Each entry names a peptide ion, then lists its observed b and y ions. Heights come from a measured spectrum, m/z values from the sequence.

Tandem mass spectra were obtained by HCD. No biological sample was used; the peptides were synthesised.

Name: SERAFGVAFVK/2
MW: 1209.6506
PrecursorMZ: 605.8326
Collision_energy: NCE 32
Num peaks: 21
147.113 60 y1+
217.082 3 b2+
246.181 37 y2+
373.183 6 b3+
374.193 5 b7++
393.250 13 y3+
409.711 14 b8++
444.220 3 b4+
464.287 7 y4+
483.246 4 b9++
497.795 6 y9++
532.780 1 b10++
591.289 4 b5+
620.377 2 y6+
648.310 7 b6+
747.378 24 b7+
767.445 3 y7+
818.416 93 b8+
838.482 5 y8+
965.484 100 b9+
1064.552 36 b10+

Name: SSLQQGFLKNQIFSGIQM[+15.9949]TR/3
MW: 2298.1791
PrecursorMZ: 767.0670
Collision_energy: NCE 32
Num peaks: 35
175.071 10 b2+
175.119 9 y1+
276.134 1 y4++
276.167 6 y2+
288.155 9 b3+
332.676 1 y5++
404.703 4 y7++
416.214 15 b4+
423.202 8 y3+
478.237 5 y8++
544.273 8 b5+
551.261 27 y4+
598.808 2 y10++
616.325 25 b11++
664.345 13 y5+
672.867 4 b12++
719.877 12 y12++
721.366 43 y6+
746.401 3 b13++
748.362 7 b7+
776.419 6 y13++
808.398 68 y7+
849.953 2 y14++
861.446 10 b8+
878.464 19 y15++
942.493 9 y16++
955.467 100 y8+
989.541 6 b9+
1006.523 5 y17++
1068.551 17 y9+
1103.584 6 b10+
1196.609 6 y10+
1231.643 12 b11+
1310.652 9 y11+
1344.727 5 b12+

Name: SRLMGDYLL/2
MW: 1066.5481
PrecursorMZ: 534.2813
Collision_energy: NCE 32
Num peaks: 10
132.102 27 y1+
244.140 2 b2+
245.186 13 y2+
330.660 1 b6++
412.192 2 b7++
488.265 4 b4+
545.286 2 b5+
660.313 99 b6+
823.377 100 b7+
936.461 28 b8+

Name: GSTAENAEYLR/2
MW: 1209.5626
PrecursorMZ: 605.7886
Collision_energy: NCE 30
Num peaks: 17
145.061 5 b2+
175.119 20 y1+
246.108 7 b3+
288.203 11 y2+
317.146 7 b4+
446.188 3 b5+
447.719 2 y7++
451.266 32 y3+
483.238 3 y8++
533.762 3 y9++
580.309 42 y4+
631.268 2 b7+
651.346 49 y5+
765.389 98 y6+
894.432 100 y7+
965.469 59 y8+
1066.516 12 y9+

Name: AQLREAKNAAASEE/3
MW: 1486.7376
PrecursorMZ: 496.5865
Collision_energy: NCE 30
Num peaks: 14
148.060 100 y1+
200.103 22 b2+
277.103 6 y2+
456.257 9 b8++
469.288 6 b4+
491.775 15 b9++
527.294 27 b10++
562.812 22 b11++
598.331 11 b5+
606.328 14 b12++
644.828 6 y12++
669.368 22 b6+
670.849 17 b13++
797.463 12 b7+

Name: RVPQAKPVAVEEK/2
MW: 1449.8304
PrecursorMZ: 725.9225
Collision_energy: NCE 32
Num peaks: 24
147.113 36 y1+
256.177 36 b2+
276.155 57 y2+
389.240 6 b7++
405.198 42 y3+
438.774 9 b8++
474.293 20 b9++
481.288 18 b4+
504.266 32 y4+
523.827 27 b10++
552.325 37 b5+
575.304 34 y5+
588.348 45 b11++
598.338 22 y11++
652.870 57 b12++
680.420 100 b6+
771.425 64 y7+
876.541 33 b8+
899.520 8 y8+
947.578 34 b9+
1046.647 55 b10+
1175.690 67 b11+
1195.668 13 y11+
1304.732 13 b12+

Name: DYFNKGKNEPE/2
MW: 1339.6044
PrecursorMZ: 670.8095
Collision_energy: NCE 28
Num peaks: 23
148.060 5 y1+
245.113 100 y2+
279.098 20 b2+
374.156 2 y3+
401.209 2 y7++
426.166 6 b3+
458.230 6 y8++
484.235 1 b8++
531.764 21 y9++
540.209 2 b4+
548.757 5 b9++
597.283 8 b10++
613.296 20 y10++
616.294 2 y5+
668.304 1 b5+
673.315 18 y6+
725.325 1 b6+
801.410 11 y7+
853.420 4 b7+
915.453 12 y8+
967.463 3 b8+
1062.521 7 y9+
1096.506 25 b9+

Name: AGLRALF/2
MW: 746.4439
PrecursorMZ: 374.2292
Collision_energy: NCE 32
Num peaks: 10
129.066 11 b2+
166.086 74 y1+
242.150 3 b3+
279.170 4 y2+
398.251 52 b4+
469.288 47 b5+
506.309 19 y4+
582.372 36 b6+
619.393 37 y5+
676.414 100 y6+

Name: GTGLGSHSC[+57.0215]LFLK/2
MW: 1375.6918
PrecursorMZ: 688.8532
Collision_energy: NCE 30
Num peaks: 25
147.113 94 y1+
159.076 9 b2+
216.098 14 b3+
260.197 70 y2+
329.182 8 b4+
407.265 28 y3+
452.739 17 y7++
485.724 2 b10++
496.255 12 y8++
520.349 10 y4+
524.766 41 y9++
559.258 2 b11++
581.308 31 y10++
609.819 81 y11++
660.342 19 y12++
697.326 11 b8+
767.412 48 y6+
857.357 11 b9+
904.471 43 y7+
970.441 34 b10+
991.503 27 y8+
1048.524 100 y9+
1117.510 65 b11+
1218.630 15 y11+
1230.594 28 b12+

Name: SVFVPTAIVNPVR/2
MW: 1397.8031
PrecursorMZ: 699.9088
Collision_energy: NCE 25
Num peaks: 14
187.108 7 b2+
334.176 50 b3+
371.240 2 y3+
433.245 15 b4+
483.790 32 y9++
485.283 2 y4+
533.324 5 y10++
584.352 3 y5+
697.436 4 y6+
768.473 2 y7+
869.520 3 y8+
966.573 100 y9+
1065.641 4 y10+
1212.710 4 y11+

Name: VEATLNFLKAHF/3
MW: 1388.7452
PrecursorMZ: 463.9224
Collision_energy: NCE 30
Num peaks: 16
166.086 19 y1+
229.118 100 b2+
300.155 8 b3+
303.145 34 y2+
374.182 28 y3+
381.719 7 y6++
438.740 28 y7++
495.282 44 y8++
502.277 44 y4+
545.806 40 y9++
581.324 90 y10++
615.361 49 y5+
645.846 36 y11++
762.430 46 y6+
876.473 68 y7+
989.557 23 y8+

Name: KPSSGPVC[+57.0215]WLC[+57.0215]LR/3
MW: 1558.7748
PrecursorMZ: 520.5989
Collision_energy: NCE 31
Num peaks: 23
175.119 16 y1+
224.620 3 y3++
226.155 6 b2+
277.650 22 b6++
281.163 8 y4++
288.203 11 y2+
313.187 17 b3+
327.184 5 b7++
374.202 4 y5++
400.219 3 b4+
407.200 5 b8++
448.234 81 y3+
454.217 12 y6++
457.241 76 b5+
500.239 3 b9++
554.293 6 b6+
561.318 100 y4+
653.362 75 b7+
747.397 93 y5+
813.392 29 b8+
907.428 36 y6+
999.472 8 b9+
1006.496 2 y7+

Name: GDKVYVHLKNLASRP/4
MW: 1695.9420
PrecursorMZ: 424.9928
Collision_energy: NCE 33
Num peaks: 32
116.071 5 y1+
173.056 5 b2+
215.624 2 y4++
272.172 5 y2+
301.151 5 b3+
345.873 4 y9+++
359.204 100 y3+
378.896 1 y10+++
385.549 3 b10+++
393.235 4 y7++
400.219 25 b4+
423.243 2 b11+++
430.241 88 y4+
433.251 2 y11+++
449.777 4 y8++
466.273 2 y12+++
508.972 2 y13+++
518.307 16 y9++
520.798 3 b9++
543.325 21 y5+
563.282 11 b5+
567.841 4 y10++
577.819 5 b10++
634.362 2 b11++
649.372 5 y11++
657.368 12 y6+
662.351 6 b6+
698.907 2 y12++
785.463 7 y7+
799.410 3 b7+
898.547 4 y8+
912.494 2 b8+